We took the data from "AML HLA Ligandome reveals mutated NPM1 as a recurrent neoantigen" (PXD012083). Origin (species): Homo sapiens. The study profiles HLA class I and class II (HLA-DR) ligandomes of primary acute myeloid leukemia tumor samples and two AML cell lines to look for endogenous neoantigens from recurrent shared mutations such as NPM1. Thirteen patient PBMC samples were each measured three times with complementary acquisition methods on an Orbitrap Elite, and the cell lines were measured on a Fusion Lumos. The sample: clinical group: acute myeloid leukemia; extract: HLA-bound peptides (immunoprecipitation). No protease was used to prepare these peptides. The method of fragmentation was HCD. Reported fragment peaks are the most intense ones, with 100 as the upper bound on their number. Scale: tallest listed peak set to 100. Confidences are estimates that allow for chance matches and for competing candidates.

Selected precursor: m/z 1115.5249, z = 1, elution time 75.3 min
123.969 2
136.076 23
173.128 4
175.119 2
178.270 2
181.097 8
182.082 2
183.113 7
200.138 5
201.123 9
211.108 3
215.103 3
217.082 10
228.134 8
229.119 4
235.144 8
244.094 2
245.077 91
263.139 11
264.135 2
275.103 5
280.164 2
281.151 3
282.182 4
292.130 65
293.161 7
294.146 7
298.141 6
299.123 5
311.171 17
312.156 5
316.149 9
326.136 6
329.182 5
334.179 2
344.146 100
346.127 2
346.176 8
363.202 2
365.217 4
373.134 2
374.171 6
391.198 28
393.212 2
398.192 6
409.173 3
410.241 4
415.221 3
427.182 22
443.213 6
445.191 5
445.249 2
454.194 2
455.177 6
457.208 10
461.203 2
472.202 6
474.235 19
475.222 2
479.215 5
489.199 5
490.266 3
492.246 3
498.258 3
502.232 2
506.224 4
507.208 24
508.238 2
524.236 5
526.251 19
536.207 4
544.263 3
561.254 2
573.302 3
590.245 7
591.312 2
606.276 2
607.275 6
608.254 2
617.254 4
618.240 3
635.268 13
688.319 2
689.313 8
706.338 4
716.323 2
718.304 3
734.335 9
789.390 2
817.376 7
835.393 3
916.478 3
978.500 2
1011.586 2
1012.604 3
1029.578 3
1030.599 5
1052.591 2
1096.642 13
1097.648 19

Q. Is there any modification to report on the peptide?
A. The answer is no.

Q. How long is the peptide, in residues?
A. The peptide is 9 residues long.

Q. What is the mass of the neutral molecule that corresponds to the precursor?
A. The expression (m/z − 1.00728) × 1 evaluates to 1114.518 Da.

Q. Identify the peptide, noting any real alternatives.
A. {"DEVYQVTVY": "very strong"}

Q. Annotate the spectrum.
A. 136.08 [Imm-Y], 182.08 [y1+], 217.08 [a2+], 245.08 [b2+], 263.14 [y2-H2O+], 281.15 [y2+], 311.17 [int(QVT-H2O)], 316.15 [a3+], 329.18 [int(QVT)], 344.15 [b3+], 391.20 [int(VYQ)], 479.22 [a4+], 489.20 [b4-H2O+], 490.27 [int(VYQV)], 492.25 [int(YQVT)], 507.21 [b4+], 591.31 [y5-H2O+], 607.28 [a5+], 617.25 [b5-H2O+], 618.24 [b5-NH3+], 635.27 [b5+], 706.34 [a6+], 716.32 [b6-H2O+], 734.34 [b6+], 817.38 [b7-H2O+], 835.39 [b7+]

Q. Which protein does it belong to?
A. E3 ubiquitin-protein ligase Mdm2 (MDM2, Q00987), residues 273 to 281.

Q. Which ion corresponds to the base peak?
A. The signal at m/z 344.146 is annotated b3+: the first 3 residues (DEV), charge 1+.